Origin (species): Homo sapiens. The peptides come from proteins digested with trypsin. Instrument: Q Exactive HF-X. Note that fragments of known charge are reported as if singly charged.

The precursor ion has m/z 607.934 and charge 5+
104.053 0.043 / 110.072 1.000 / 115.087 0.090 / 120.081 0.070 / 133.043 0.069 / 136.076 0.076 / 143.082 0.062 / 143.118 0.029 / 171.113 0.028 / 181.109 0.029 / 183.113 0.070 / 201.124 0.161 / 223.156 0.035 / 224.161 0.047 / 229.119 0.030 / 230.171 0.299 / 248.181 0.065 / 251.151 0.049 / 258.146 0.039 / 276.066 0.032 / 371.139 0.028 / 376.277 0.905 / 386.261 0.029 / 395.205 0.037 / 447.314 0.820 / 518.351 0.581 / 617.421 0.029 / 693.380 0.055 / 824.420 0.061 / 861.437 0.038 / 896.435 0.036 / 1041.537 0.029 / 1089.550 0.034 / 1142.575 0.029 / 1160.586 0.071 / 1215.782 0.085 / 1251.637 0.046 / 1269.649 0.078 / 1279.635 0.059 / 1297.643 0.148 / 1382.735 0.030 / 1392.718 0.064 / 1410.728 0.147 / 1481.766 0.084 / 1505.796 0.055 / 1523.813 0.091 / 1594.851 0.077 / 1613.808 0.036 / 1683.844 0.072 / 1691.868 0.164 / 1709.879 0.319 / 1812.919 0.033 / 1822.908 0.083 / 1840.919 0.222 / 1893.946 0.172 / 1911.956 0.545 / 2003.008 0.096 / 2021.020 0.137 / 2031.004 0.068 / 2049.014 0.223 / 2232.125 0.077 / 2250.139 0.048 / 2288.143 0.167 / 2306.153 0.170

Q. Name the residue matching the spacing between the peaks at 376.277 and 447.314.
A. The gap comes to 71.037. The residue that fits is alanine (A), residue mass 71.037.

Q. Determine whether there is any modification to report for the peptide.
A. Yep: carbamidomethylation on C3, a TMT 6/10/11-plex tag on K7 and a TMT 6/10/11-plex tag on K24.

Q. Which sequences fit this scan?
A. EVC[+57.0215]DEVK[+229.1629]AHLLADMAHISGLVAAK[+229.1629] - 99%

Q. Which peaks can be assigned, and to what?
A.
- 110.072: immonium H
- 376.277: y1+
- 447.314: y2+
- 518.351: y3+
- 1911.956: b15+
- 1709.879: b13+
- 230.171: whole tag
- 2049.014: b16+
- 1840.919: b14+
- 1893.946: b15-H2O+
- 2306.153: b19+
- 2288.143: b19-H2O+
- 1691.868: b13-H2O+
- 201.124: a2+
- 1297.643: b9+
- 1410.728: b10+
- 2021.020: a16+
- 1523.813: b11+
- 115.087: internal AA-CO
- 1822.908: b14-H2O+
- 1269.649: a9+
- 1594.851: b12+
- 2232.125: b18-NH3+
- 1160.586: b8+
- 133.043: immonium C(cam)
- 2031.004: b16-H2O+
- 1392.718: b10-H2O+
- 143.082: internal AA
- 1279.635: b9-H2O+
- 1505.796: b11-H2O+
- 251.151: internal HL
- 224.161: y2++
- 104.053: immonium M
- 258.146: internal ISG
- 395.205: internal HISG
- 223.156: internal HL-CO
- 1089.550: b7+
- 1812.919: a14+
- 276.066: internal C[+57.0215]D
- 229.119: b2+
- 1382.735: a10+
- 617.421: y4+
- 143.118: internal GL-CO
- 1142.575: b8-H2O+
- 371.139: b3-H2O+
- 171.113: internal GL

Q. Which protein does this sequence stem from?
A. Serine hydroxymethyltransferase, mitochondrial (SHMT2, P34897), residues 239 to 262.

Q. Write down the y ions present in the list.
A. y1, y2, y3 and y4.